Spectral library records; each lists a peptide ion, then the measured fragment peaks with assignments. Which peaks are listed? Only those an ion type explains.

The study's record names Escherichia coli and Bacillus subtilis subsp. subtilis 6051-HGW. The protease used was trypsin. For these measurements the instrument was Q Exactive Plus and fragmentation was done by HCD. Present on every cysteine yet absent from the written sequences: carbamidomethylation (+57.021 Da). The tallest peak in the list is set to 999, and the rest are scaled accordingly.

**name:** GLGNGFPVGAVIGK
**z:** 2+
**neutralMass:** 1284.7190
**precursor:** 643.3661
m/z	int	Ion
120.081	999	imm F
129.102	103	y1-H2O
130.087	90	y1-NH3
143.118	92	a2
147.113	129	y1
171.113	55	b2
204.134	41	y2
317.218	24	y3
325.189	26	internal PVGA
416.287	26	y4
424.256	51	internal PVGAV
528.256	28	b6-H2O
544.346	28	y6
740.466	296	y8
944.548	31	y10
Estimated probability: 99%

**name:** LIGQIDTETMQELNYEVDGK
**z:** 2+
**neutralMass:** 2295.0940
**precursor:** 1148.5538
m/z	int	Ion
186.087	534	internal GQ
199.180	787	a2
204.134	596	y2
227.175	736	b2
299.170	454	internal IGQ
319.161	652	y3
412.255	762	b4
414.198	198	internal GQID
418.228	407	y4
525.340	164	b5
547.273	384	y5
710.334	387	y6
741.410	125	b7
824.381	653	y7
937.458	510	y8
1066.515	382	y9
1177.531	195	y10-NH3
1194.568	466	y10
1325.603	522	y11
1426.653	623	y12
1656.748	403	y14
1753.732	145	y15-H2O
1771.749	999	y15
1884.851	465	y16
Estimated probability: 99%

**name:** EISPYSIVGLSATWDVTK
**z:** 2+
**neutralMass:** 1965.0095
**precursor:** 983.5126
m/z	int	Ion
136.076	87	imm Y
147.113	39	y1
185.093	42	internal SP
201.123	29	internal IS
215.139	158	a2
225.122	35	b2-H2O
233.128	232	internal PY-CO
243.134	81	b2
248.161	95	y2
261.123	125	internal PY
312.156	120	b3-H2O
330.142	191	internal SPY-H2O
347.229	64	y3
348.155	249	internal SPY
409.208	47	b4-H2O
435.187	68	internal SPYS
461.239	99	internal ISPY
462.256	117	y4
560.309	92	internal PYSIV
572.271	70	b5-H2O
590.284	36	b5
648.336	104	y5
659.304	87	b6-H2O
677.314	77	b6
749.383	135	y6
772.387	78	b7-H2O
790.397	48	b7
809.929	46	y15-H2O²⁺
818.933	137	y15²⁺
820.420	178	y7
853.440	29	y16-H2O²⁺
862.444	52	y16²⁺
871.457	39	b8-H2O
889.465	48	b8
907.451	415	y8
1020.533	182	y9
1077.556	999	y10
1176.625	833	y11
1289.708	206	y12
1376.741	308	y13
1539.805	71	y14
1636.857	175	y15
1723.891	74	y16
Estimated probability: 99%